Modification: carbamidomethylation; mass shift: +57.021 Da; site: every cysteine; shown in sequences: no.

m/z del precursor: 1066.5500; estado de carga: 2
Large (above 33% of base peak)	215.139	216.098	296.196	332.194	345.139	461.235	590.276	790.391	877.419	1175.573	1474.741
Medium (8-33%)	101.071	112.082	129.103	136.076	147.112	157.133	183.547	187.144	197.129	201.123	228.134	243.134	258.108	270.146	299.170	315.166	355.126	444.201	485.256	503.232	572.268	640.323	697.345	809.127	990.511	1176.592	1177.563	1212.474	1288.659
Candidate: LTVSQEWINALSSIEENAK
Match confidence: 99%
Calculated mass: 2131.0797 Da | Explained intensity: 82% | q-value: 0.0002 | Protein match: Band 7 protein (TPE_0773, S6A861) | Residues: 249-267 | Residues the ladder does not order: L1-T2, V3-E6, N9-A10, S13-I14, N17-A18
Peak identities: {"Imm-Q": 101.071, "y1-H2O": 129.103, "y1": 147.112, "a2": 187.144, "b2-H2O": 197.129, "y2-NH3": 201.123, "b2": 215.139, "internal SQ": 216.098, "internal IN": 228.134, "internal IE": 243.134, "internal QE": 258.108, "b3-H2O": 296.196, "internal INA": 299.170, "y3-NH3": 315.166, "y3": 332.194, "internal SQE": 345.139, "y4-NH3": 444.201, "y4": 461.235, "y5-H2O": 572.268, "y5": 590.276, "b6-H2O": 640.323, "y7": 790.391, "y8": 877.419, "y9": 990.511, "y11": 1175.573, "y12": 1288.659, "y13": 1474.741}

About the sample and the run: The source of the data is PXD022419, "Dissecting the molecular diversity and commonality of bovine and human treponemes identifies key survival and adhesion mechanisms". Experimental condition: organism: Treponema pedis; material: cell pellet. Digestion of the proteins employed trypsin. The measurements were made on Q Exactive.